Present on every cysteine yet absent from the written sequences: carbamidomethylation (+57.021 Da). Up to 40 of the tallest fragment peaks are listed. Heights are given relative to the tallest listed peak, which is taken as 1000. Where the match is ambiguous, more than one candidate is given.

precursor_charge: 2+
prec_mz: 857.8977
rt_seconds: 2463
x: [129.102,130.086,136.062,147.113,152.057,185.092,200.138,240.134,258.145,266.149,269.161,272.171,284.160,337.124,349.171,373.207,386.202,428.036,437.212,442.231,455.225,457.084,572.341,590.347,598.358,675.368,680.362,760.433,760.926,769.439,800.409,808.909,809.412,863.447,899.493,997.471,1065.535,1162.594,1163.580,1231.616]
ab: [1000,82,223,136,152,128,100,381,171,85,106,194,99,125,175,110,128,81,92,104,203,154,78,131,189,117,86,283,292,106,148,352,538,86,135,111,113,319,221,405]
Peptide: GAEKS[Phospho]PTTSADLKSDK
ID confidence: near certain, 99%
Competing matches: none
Modified residues: phosphorylation on S5
Formula: C67H116N19O31P
Calculated mass: 1713.7822 Da
Share of listed intensity explained: 50%
Backbone bonds with an ion: 7 of 15
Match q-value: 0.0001
Neutral mass: 1713.781 Da
Stretches of unproven order: G1-K4, S9-D11, L12-K13, S14-D15
Peak annotations: 129.102 y1-H2O; 130.086 y1-NH3; 147.113 y1; 349.171 y3; 386.202 b4; 455.225 b5-H3PO4; 572.341 y5-H2O; 590.347 y5; 680.362 y13-H3PO4++; 808.909 p-H3PO4++; 809.412 p-H3PO4++ M+1; 863.447 y8; 1065.535 y10; 1162.594 y11; 1231.616 y12-H3PO4

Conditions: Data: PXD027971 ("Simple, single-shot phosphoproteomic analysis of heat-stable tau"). The study covers Macaca mulatta and Rattus norvegicus. The proteins had been digested by trypsin. Measured on Q Exactive.